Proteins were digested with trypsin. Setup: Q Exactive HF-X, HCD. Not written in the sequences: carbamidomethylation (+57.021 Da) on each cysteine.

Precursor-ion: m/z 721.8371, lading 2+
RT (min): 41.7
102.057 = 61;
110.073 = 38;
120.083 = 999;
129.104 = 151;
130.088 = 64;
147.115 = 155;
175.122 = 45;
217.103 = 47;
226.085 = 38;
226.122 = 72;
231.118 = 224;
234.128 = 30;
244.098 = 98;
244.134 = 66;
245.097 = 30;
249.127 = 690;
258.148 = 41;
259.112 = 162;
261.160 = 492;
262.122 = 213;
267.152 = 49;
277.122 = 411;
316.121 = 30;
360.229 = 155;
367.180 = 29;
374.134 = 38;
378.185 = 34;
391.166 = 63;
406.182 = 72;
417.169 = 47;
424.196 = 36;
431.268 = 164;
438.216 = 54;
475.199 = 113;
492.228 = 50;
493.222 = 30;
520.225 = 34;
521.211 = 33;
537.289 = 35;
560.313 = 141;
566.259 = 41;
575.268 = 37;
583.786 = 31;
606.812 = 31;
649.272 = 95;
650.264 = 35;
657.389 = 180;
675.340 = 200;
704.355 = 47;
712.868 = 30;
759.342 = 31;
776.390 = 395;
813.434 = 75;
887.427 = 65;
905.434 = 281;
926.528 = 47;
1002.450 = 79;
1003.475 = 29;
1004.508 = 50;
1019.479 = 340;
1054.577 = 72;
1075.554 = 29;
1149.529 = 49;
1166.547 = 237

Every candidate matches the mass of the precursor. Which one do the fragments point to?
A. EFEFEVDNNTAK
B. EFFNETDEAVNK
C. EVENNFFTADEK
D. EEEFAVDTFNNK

(B)
The matched b and y ions number 3 for A, 11 for B, 1 for C and 2 for D.

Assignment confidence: 0.99
Interpreted peaks:
ion	m/z
imm F	120.083
a2	249.127
y2	261.160
b2	277.122
y7	776.390
y9	1019.479
y8	905.434
y10	1166.547
internal-FN	262.122
y6	675.340
y4	431.268
b2-H2O	259.112
y1	147.115
y3	360.229
y1-H2O	129.104
y5	560.313
internal-NE	244.098
b5-H2O	649.272
y9-NH3	1002.450
b3-H2O	406.182
y2-NH3	244.134
y8-H2O	887.427
y1-NH3	130.088
internal-FNE	391.166
a1	102.057
y10-NH3	1149.529
internal-TDEA	417.169
internal-NE-H2O	226.085
y10-NH3^2	575.268
b3	424.196
b4-H2O	520.225
b4-NH3	521.211
internal-DEA	316.121
internal-FN-CO	234.128